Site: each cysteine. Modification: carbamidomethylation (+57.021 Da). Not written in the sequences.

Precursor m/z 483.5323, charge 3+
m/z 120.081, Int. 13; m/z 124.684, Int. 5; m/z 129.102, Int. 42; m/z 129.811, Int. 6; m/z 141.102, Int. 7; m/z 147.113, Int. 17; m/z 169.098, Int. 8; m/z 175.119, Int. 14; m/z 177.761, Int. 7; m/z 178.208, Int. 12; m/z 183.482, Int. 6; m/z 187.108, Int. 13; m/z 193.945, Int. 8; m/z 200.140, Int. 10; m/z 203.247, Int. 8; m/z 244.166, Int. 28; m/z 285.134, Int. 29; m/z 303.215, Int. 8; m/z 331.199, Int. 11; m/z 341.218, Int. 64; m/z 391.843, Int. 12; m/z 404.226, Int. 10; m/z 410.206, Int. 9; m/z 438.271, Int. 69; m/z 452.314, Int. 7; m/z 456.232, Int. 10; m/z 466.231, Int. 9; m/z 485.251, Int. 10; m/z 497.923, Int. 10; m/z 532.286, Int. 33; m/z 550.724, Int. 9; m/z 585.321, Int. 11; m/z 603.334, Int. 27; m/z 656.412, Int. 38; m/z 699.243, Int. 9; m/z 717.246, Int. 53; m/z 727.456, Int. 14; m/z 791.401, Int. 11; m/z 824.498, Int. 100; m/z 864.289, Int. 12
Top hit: FHDDSDM(ox)M(ox)PPPK
ID confidence: secure
Could also be: none in contention
Precursor mass error: +0.2 ppm
Share of listed intensity explained: 43%
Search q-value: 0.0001
Order not shown by the fragments: F1-H2, D3-D6
Peak labels:
- 120.081: immonium F
- 129.102: y_1-H2O
- 147.113: y_1
- 244.166: y_2
- 285.134: b_2
- 341.218: y_3
- 438.271: y_4
- 699.243: b_6-H2O
- 717.246: b_6
- 864.289: b_7

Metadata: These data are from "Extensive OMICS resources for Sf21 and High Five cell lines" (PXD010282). The study's record names Spodoptera frugiperda and Trichoplusia ni. Conditions of this sample: strain: High Five; material: cells; extract: tryptic peptides, high pH reversed-phase prefractionated; method: MaxQuant Andromeda peak list, HCD FTMS. Proteins were digested with trypsin. Note that fragments of known charge are reported as if singly charged.